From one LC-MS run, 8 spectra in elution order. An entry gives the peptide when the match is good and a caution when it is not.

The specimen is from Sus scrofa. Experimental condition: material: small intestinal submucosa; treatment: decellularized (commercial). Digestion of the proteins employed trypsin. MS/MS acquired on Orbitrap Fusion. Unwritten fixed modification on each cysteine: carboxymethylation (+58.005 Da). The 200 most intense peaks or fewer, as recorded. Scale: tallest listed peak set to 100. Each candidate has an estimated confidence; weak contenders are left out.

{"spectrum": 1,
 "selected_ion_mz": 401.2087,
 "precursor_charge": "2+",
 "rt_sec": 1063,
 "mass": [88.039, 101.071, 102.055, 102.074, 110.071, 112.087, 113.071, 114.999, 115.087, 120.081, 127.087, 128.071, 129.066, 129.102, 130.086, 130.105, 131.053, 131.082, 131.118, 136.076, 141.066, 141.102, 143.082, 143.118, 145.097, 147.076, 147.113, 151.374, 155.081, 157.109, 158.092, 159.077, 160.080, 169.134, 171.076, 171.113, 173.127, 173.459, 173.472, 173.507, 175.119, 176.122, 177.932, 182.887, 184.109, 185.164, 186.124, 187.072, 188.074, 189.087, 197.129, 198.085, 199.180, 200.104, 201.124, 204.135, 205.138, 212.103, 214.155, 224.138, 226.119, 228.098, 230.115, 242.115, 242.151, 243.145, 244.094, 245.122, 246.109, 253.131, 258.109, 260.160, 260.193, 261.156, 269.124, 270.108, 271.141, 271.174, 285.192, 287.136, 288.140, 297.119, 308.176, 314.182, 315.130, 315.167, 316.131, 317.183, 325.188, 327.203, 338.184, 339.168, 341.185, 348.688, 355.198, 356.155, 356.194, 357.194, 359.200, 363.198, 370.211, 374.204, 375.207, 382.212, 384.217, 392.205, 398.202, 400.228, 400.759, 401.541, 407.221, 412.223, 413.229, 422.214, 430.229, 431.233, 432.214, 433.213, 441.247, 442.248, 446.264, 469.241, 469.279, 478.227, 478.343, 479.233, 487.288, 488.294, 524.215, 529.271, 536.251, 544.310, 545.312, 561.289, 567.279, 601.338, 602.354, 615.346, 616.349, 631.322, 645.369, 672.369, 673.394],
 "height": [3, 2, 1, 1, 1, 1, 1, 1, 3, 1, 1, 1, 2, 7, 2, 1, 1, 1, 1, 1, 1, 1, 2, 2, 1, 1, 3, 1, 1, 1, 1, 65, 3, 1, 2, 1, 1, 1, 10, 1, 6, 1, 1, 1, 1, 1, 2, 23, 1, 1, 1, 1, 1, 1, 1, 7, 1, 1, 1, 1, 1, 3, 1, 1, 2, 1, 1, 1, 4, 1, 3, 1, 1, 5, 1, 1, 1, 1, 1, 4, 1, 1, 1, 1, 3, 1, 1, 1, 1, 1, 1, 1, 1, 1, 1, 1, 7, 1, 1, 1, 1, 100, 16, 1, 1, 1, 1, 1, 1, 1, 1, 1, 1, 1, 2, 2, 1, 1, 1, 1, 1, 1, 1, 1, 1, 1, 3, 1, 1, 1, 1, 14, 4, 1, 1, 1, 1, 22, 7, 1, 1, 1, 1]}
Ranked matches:
1. GEAGAP(ox)GVK (about even, 55%)
Fragment assignments: y1 = 147.113, y5 = 487.288, y6 = 544.310, y7 = 615.346, y7 2+ = 308.176, b2 = 187.072, b3 = 258.109, b4 = 315.130, y1-H2O = 129.102, y1-NH3 = 130.086, y3-H2O = 285.192, b4-H2O = 297.119, a2 = 159.077, a3 = 230.115, a4 = 287.136, precursor-H2O 2+ = 392.205, internal AG-CO = 101.071, internal AG = 129.066, internal P(ox)G-CO = 143.082, internal P(ox)G = 171.076, internal AGA = 200.104, internal GAP(ox) = 242.115, Imm-E = 102.055, internal AG-CO M+1 = 102.074, y1-H2O M+1 = 130.105, a2 M+1 = 160.080, b2 M+1 = 188.074, a4 M+1 = 288.140, b4 M+1 = 316.131, y5 M+1 = 488.294, y6 M+1 = 545.312, y7 M+1 = 616.349

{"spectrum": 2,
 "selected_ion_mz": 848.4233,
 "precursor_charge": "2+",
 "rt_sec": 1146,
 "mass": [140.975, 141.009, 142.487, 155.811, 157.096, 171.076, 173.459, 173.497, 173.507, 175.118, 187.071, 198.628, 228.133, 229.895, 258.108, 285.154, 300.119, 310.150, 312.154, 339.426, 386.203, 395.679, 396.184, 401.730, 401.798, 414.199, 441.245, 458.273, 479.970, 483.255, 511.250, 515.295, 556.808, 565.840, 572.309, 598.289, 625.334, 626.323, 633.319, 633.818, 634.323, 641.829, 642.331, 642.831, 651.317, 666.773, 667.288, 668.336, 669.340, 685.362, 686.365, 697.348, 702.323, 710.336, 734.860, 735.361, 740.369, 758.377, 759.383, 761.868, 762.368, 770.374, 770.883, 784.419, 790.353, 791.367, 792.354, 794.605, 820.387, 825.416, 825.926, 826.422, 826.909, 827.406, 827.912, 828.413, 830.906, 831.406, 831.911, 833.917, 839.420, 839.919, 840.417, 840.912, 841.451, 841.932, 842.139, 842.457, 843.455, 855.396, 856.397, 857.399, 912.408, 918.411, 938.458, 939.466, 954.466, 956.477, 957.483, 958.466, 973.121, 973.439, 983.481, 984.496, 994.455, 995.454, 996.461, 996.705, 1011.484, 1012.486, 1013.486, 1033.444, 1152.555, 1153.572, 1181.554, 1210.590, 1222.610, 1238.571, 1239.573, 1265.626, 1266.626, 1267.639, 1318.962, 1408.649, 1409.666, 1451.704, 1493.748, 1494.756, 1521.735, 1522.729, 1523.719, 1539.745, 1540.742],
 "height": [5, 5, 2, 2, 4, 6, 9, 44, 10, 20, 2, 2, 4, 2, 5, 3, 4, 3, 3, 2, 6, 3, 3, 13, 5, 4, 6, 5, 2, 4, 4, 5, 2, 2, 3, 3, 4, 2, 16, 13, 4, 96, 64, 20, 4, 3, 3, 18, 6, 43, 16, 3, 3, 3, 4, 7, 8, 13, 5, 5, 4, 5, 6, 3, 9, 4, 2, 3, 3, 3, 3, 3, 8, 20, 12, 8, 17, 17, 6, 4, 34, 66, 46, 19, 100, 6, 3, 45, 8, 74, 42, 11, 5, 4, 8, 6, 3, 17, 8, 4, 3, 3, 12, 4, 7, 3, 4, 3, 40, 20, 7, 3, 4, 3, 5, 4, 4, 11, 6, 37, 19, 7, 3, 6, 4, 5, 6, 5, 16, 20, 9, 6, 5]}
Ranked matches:
1. GVAGEP(ox)GRDGVP(ox)GGP(ox)GLR (more likely than not, 70%)
Fragment assignments: y1 = 175.118, y4 = 458.273, y5 = 515.295, y6 = 572.309, y7 = 685.362, y8 = 784.419, y9 = 841.451, y10 = 956.477, y13 2+ = 641.829, y15 2+ = 734.860, y16 = 1539.745, y16 2+ = 770.374, b2 = 157.096, b3 = 228.133, b4 = 285.154, b5 = 414.199, b8 = 740.369, b9 = 855.396, b10 = 912.408, b11 = 1011.484, b13 = 1181.554, b14 = 1238.571, b16 = 1408.649, b17 = 1521.735, y4-NH3 = 441.245, y7-NH3 = 668.336, y10-H2O = 938.458, y12-NH3 = 1152.555, y13-NH3 = 1265.626, y13-NH3 2+ = 633.319, y14-H2O 2+ = 697.348, y15-NH3 = 1451.704, y16-NH3 = 1522.729, y16-NH3 2+ = 761.868, b5-H2O = 396.184, b11-NH3 = 994.455, a5 = 386.203, precursor-H2O 2+ = 839.420, precursor-NH3 2+ = 839.919, internal P(ox)G = 171.076, internal GE = 187.071, internal AGE = 258.108, internal GEP(ox) = 300.119, internal P(ox)GGP(ox)GL = 511.250, internal P(ox)GRDGV = 598.289, y13-NH3 2+ M+1 = 633.818, y13-NH3 2+ M+2 = 634.323, y13 2+ M+1 = 642.331, y13 2+ M+2 = 642.831, y7-NH3 M+1 = 669.340, y7 M+1 = 686.365, y16-NH3 2+ M+1 = 762.368, y16 2+ M+1 = 770.883, precursor-NH3 2+ M+1 = 840.417, precursor-NH3 2+ M+2 = 840.912, y9 M+1 = 842.457, y9 M+2 = 843.455, b9 M+1 = 856.397, b9 M+2 = 857.399, y10-H2O M+1 = 939.466, y10 M+1 = 957.483, b11-NH3 M+1 = 995.454, b11-NH3 M+2 = 996.461, b11 M+1 = 1012.486, b11 M+2 = 1013.486, b14 M+1 = 1239.573, y13-NH3 M+1 = 1266.626, y13-NH3 M+2 = 1267.639, y16-NH3 M+1 = 1523.719, y16 M+1 = 1540.742

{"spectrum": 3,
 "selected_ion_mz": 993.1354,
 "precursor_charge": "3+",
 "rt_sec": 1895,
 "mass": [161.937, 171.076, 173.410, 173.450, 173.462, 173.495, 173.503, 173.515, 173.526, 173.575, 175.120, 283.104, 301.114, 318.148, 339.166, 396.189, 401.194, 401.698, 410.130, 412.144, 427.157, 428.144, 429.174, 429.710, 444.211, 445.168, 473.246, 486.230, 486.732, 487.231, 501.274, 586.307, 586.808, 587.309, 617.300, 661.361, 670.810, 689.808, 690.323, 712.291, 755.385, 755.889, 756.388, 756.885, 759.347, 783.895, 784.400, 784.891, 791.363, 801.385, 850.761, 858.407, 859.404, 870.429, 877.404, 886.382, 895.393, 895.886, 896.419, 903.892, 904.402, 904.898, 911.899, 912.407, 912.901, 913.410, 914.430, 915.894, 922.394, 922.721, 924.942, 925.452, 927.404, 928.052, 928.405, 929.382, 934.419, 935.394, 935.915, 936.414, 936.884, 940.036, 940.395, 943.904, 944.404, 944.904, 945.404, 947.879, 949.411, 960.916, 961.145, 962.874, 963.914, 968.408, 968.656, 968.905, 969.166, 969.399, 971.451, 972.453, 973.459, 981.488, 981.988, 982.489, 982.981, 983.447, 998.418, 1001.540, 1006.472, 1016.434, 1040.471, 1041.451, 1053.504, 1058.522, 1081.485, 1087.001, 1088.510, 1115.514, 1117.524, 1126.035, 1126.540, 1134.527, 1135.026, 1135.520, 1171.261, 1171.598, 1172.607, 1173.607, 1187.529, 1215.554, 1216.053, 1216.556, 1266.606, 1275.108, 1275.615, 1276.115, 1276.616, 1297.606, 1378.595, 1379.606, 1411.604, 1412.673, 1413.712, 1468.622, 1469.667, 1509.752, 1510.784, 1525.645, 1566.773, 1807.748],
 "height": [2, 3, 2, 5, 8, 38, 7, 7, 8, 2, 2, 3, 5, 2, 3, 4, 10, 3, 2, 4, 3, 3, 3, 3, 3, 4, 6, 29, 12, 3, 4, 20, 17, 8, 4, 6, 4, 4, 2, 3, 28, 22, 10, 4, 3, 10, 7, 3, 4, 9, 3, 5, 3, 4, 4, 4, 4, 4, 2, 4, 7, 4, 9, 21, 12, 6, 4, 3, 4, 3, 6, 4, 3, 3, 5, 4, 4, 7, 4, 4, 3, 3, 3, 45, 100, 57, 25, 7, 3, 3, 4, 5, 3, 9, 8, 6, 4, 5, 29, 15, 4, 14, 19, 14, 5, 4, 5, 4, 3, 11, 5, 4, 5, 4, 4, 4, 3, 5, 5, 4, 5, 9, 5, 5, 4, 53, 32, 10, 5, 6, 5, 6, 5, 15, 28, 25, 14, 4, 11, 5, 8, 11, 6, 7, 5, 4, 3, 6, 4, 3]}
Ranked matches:
1. GDAGQP(ox)GEKGSP(ox)GP(ox)QGPP(ox)GAP(ox)GP(ox)GGISGITGAR (less likely, 35%)
Fragment assignments: y1 = 175.120, y7 = 661.361, y11 = 1001.540, y11 2+ = 501.274, y13 = 1171.598, y13 2+ = 586.307, y17 = 1509.752, y17 2+ = 755.385, y18 = 1566.773, y18 2+ = 783.895, y28 2+ = 1275.108, b4 = 301.114, b5 = 429.174, b15 = 1411.604, b16 = 1468.622, b20 2+ = 903.892, y28-NH3 2+ = 1266.606, b4-H2O = 283.104, b5-NH3 = 412.144, b10-H2O = 895.393, internal PP(ox)GA = 339.166, internal P(ox)QGP = 396.189, y13 2+ M+1 = 586.808, y13 2+ M+2 = 587.309, y17 2+ M+1 = 755.889, y17 2+ M+2 = 756.388, y17 2+ M+3 = 756.885, y18 2+ M+1 = 784.400, y13 M+1 = 1172.607, y13 M+2 = 1173.607, y28 2+ M+1 = 1275.615, y28 2+ M+2 = 1276.115, y28 2+ M+3 = 1276.616

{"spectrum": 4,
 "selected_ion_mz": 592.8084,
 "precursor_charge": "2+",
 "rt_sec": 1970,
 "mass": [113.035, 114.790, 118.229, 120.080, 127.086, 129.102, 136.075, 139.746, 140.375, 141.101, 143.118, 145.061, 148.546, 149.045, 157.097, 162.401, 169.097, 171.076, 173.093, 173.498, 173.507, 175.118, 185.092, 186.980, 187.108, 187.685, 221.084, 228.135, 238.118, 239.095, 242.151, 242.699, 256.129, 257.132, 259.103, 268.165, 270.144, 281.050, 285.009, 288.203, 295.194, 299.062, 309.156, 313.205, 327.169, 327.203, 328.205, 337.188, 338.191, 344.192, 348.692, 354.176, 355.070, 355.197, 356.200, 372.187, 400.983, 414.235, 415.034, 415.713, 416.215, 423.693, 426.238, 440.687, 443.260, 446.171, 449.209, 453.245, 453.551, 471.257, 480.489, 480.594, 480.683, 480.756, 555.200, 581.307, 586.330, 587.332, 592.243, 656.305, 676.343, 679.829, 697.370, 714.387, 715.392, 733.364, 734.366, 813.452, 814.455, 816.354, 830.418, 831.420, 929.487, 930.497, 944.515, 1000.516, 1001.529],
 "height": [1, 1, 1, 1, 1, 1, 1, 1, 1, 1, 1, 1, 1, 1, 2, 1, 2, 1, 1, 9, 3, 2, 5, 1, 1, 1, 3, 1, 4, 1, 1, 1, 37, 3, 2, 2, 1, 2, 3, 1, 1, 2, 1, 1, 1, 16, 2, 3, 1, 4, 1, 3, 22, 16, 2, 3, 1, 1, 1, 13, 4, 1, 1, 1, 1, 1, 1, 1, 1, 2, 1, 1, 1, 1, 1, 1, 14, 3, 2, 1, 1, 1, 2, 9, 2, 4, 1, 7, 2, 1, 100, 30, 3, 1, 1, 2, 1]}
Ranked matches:
1. SPAVPGGAM(ox)P(ox)IR (more likely than not, 70%)
Fragment assignments: y1 = 175.118, y2 = 288.203, y6 = 676.343, y7 = 733.364, y8 = 830.418, y8 2+ = 415.713, y9 = 929.487, y10 = 1000.516, b2 = 185.092, b3 = 256.129, b4 = 355.197, b3-H2O = 238.118, b4-H2O = 337.188, a2 = 157.097, a3 = 228.135, a4 = 327.203, internal PA-CO = 141.101, internal PA = 169.097, internal PAV = 268.165, b3 M+1 = 257.132, a4 M+1 = 328.205, b4-H2O M+1 = 338.191, b4 M+1 = 356.200, y8 2+ M+1 = 416.215, y7 M+1 = 734.366, y8 M+1 = 831.420, y9 M+1 = 930.497

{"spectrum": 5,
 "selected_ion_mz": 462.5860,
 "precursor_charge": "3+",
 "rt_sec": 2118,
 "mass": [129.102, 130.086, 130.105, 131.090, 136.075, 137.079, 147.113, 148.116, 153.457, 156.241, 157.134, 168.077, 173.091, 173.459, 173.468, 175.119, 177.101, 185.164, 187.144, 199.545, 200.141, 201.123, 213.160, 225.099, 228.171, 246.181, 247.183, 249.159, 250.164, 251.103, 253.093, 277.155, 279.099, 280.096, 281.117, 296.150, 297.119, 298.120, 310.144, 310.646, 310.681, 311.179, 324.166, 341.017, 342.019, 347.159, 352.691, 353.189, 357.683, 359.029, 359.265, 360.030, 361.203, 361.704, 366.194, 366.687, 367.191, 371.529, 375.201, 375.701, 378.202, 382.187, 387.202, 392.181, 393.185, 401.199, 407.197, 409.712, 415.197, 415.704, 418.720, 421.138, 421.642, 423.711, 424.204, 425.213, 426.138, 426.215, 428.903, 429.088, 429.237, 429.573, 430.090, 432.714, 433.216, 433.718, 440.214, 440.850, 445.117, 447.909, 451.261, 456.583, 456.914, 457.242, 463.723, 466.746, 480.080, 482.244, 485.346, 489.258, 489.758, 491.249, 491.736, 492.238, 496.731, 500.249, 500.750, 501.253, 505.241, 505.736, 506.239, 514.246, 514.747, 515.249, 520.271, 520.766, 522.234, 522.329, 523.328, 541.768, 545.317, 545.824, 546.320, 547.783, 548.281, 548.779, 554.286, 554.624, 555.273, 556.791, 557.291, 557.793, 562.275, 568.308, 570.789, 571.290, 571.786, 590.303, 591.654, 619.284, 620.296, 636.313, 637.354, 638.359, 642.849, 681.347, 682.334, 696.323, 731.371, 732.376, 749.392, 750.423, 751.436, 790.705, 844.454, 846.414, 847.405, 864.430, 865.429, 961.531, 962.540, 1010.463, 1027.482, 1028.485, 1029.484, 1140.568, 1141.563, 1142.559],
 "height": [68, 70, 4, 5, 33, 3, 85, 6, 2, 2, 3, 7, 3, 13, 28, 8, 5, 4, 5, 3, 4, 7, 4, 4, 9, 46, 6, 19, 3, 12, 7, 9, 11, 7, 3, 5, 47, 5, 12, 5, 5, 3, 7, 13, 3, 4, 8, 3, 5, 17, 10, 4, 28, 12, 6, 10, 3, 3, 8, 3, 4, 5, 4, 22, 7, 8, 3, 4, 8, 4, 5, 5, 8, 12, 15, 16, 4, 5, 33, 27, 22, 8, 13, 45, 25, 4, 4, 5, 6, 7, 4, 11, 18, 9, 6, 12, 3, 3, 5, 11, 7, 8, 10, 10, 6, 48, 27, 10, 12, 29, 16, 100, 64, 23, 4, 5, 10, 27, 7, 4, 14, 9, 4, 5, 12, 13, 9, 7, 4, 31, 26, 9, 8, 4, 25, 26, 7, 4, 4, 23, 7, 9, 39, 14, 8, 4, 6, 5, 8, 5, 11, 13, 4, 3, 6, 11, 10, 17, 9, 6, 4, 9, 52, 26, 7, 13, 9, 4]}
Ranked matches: no reliable match

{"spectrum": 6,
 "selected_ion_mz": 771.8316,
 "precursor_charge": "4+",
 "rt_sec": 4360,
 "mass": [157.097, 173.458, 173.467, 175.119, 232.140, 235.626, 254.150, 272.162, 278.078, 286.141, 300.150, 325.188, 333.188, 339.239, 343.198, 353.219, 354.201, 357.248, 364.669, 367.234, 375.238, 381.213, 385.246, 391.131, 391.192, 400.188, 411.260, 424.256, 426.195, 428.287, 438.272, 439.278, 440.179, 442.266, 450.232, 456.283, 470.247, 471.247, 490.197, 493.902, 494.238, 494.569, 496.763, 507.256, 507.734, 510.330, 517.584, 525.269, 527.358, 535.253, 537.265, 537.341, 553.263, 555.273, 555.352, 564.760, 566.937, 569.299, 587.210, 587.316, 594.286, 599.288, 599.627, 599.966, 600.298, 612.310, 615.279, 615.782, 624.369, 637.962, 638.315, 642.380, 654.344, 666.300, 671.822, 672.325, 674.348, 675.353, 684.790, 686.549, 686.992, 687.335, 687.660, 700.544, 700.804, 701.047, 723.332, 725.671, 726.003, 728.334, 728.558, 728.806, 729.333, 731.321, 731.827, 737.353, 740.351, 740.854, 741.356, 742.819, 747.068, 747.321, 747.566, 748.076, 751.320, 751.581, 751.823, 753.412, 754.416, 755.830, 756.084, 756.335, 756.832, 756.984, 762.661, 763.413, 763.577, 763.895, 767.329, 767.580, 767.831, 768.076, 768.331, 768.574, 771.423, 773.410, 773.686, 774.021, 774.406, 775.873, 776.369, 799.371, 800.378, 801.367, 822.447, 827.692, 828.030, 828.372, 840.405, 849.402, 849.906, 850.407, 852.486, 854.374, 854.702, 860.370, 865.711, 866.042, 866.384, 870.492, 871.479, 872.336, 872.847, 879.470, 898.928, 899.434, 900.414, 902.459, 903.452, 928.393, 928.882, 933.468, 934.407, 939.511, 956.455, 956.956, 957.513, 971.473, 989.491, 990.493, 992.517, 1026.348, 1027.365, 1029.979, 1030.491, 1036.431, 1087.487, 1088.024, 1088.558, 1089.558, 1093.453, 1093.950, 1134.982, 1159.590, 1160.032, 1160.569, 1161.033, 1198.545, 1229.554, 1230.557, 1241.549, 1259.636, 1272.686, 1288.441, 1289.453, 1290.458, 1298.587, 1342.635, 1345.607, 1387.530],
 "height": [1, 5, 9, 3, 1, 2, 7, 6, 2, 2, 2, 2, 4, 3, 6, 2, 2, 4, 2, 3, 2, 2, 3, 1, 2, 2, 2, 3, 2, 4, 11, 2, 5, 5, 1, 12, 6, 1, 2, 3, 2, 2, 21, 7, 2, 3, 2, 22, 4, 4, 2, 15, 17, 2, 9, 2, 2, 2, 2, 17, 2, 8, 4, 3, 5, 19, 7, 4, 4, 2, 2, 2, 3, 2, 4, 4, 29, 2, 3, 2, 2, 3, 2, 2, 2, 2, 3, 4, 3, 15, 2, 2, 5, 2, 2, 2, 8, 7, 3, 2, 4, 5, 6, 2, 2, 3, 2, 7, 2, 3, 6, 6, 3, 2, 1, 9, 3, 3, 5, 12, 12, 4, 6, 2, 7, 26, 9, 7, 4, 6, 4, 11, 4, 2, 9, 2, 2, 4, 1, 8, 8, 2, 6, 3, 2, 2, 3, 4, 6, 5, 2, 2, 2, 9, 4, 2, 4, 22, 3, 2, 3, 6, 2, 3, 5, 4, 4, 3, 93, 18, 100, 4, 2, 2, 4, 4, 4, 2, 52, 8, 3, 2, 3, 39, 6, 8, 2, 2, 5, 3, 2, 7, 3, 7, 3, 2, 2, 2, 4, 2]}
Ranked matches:
1. VGEGM(ox)NM(diox)GSDFDVFAHITNNTAEEHTGR (more likely than not, 80%)
Fragment assignments: y1 = 175.119, y2 = 232.140, y3 = 333.188, y4 = 470.247, y4 2+ = 235.626, y5 = 599.288, y5 2+ = 300.150, y6 = 728.334, y6 2+ = 364.669, y7 = 799.371, y7 2+ = 400.188, y8 = 900.414, y9 2+ = 507.734, y10 2+ = 564.760, y11 = 1229.554, y11 2+ = 615.279, y12 = 1342.635, y12 2+ = 671.822, y13 2+ = 740.351, y13 3+ = 493.902, y14 2+ = 775.873, y14 3+ = 517.584, y15 2+ = 849.402, y16 2+ = 898.928, y17 2+ = 956.455, y17 3+ = 637.962, y18 2+ = 1029.979, y18 3+ = 686.992, y19 2+ = 1087.487, y22 3+ = 827.692, y23 3+ = 865.711, y25 4+ = 700.544, y27 4+ = 747.068, b2 = 157.097, b3 = 286.141, b5 = 490.197, b10 = 1026.348, b12 = 1288.441, b17 2+ = 928.393, y15-H2O 2+ = 840.405, b5-CH4SO = 426.195, b6-NH3 = 587.210, precursor-CH4SO 4+ = 755.830, precursor-H2O 4+ = 767.329, precursor-NH3 4+ = 767.580, y4 M+1 = 471.247, y13 3+ M+1 = 494.238, y13 3+ M+2 = 494.569, y11 2+ M+1 = 615.782, y12 2+ M+1 = 672.325, y6 M+1 = 729.333, y13 2+ M+1 = 740.854, y13 2+ M+2 = 741.356, y27 4+ M+1 = 747.321, y27 4+ M+2 = 747.566, precursor-CH4SO 4+ M+1 = 756.084, precursor-CH4SO 4+ M+2 = 756.335, precursor-NH3 4+ M+1 = 767.831, precursor-NH3 4+ M+2 = 768.076, precursor-NH3 4+ M+3 = 768.331, y14 2+ M+1 = 776.369, y7 M+1 = 800.378, y22 3+ M+1 = 828.030, y22 3+ M+2 = 828.372, y15 2+ M+1 = 849.906, y15 2+ M+2 = 850.407, y23 3+ M+1 = 866.042, y16 2+ M+1 = 899.434, y17 2+ M+1 = 956.956, y11 M+1 = 1230.557, b12 M+1 = 1289.453, b12 M+2 = 1290.458

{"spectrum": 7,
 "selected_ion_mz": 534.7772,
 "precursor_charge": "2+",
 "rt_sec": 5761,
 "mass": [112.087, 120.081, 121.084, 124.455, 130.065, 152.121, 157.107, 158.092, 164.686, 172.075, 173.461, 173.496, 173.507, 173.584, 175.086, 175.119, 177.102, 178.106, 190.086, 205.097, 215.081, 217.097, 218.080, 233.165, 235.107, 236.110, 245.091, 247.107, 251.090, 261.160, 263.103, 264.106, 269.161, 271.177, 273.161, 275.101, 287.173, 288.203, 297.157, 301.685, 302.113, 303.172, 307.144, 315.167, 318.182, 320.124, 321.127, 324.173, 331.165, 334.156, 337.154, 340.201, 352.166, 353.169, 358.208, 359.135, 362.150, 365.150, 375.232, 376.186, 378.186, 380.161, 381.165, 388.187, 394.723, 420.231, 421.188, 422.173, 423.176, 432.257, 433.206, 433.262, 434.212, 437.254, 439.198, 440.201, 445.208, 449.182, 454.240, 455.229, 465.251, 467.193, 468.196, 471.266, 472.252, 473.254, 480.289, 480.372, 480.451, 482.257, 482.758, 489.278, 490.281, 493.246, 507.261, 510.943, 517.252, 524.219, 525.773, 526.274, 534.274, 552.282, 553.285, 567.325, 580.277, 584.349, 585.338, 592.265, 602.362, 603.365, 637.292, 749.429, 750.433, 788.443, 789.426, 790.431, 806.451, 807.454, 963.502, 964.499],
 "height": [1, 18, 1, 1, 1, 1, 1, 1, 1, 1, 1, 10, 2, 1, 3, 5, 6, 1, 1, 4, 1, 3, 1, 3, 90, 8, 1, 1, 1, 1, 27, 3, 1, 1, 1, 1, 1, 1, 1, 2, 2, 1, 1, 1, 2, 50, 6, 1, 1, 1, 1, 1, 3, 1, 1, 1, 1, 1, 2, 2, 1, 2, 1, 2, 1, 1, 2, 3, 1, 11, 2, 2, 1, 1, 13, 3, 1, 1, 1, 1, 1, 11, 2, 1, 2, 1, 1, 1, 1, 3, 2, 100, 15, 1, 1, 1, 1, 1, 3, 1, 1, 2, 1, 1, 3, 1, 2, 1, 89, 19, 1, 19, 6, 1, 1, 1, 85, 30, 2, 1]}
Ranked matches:
1. N(deam)FGFLGGSLR (almost certain, 99%)
Theoretical neutral mass: 1067.5400 Da
Backbone bonds with an ion: 8 of 9
Fragment assignments: y1 = 175.119, y2 = 288.203, y3 = 375.232, y4 = 432.257, y5 = 489.278, y6 = 602.362, y6 2+ = 301.685, y7 = 749.429, y8 = 806.451, b2 = 263.103, b3 = 320.124, b4 = 467.193, b5 = 580.277, b6 = 637.292, y1-H2O = 157.107, y1-NH3 = 158.092, y2-NH3 = 271.177, y3-NH3 = 358.208, y5-H2O = 471.266, y5-NH3 = 472.252, y6-H2O = 584.349, y6-NH3 = 585.338, y8-H2O = 788.443, y8-NH3 = 789.426, y8-H2O 2+ = 394.723, b2-H2O = 245.091, b3-H2O = 302.113, b4-H2O = 449.182, a2 = 235.107, a4 = 439.198, a5 = 552.282, precursor-H2O 2+ = 525.773, internal FG-CO = 177.102, internal FG = 205.097, internal FL-CO = 233.165, internal FL = 261.160, internal LGGS = 315.167, internal GFL = 318.182, internal FGF = 352.166, internal FGFL = 465.251, Imm-R-NH3 = 112.087, Imm-F = 120.081, Imm-F M+1 = 121.084, internal FG-CO M+1 = 178.106, a2 M+1 = 236.110, b2 M+1 = 264.106, b3 M+1 = 321.127, internal FGF M+1 = 353.169, y4 M+1 = 433.262, a4 M+1 = 440.201, b4 M+1 = 468.196, y5-NH3 M+1 = 473.254, y5 M+1 = 490.281, precursor-H2O 2+ M+1 = 526.274, a5 M+1 = 553.285, y6 M+1 = 603.365, y7 M+1 = 750.433, y8-NH3 M+1 = 790.431, y8 M+1 = 807.454

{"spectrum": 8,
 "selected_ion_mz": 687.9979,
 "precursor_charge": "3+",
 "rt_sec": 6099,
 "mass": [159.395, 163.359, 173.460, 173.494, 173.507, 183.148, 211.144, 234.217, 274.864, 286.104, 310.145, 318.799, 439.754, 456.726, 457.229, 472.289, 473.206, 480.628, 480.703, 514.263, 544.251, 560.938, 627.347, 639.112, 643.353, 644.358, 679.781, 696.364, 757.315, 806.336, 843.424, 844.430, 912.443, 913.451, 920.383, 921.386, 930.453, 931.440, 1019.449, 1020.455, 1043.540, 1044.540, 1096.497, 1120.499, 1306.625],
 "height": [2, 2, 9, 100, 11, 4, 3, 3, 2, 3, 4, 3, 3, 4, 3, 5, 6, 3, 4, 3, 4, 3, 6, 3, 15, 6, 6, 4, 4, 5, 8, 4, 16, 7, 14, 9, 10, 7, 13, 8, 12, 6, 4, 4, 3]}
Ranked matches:
1. RLEDLSESIVNDFAYM(diox)K (highly likely, 90%)
Theoretical neutral mass: 2060.9725 Da
Backbone bonds with an ion: 10 of 16
Fragment assignments: y2 = 310.145, y3 = 473.206, y4 = 544.251, y6 = 806.336, y7 = 920.383, y8 = 1019.449, b4 = 514.263, b5 = 627.347, b7 = 843.424, b8 = 930.453, b9 = 1043.540, b6-H2O = 696.364, b8-H2O = 912.443, b8-H2O 2+ = 456.726, b8-H2O 2+ M+1 = 457.229, b7 M+1 = 844.430, b8-H2O M+1 = 913.451, y7 M+1 = 921.386, y8 M+1 = 1020.455, b9 M+1 = 1044.540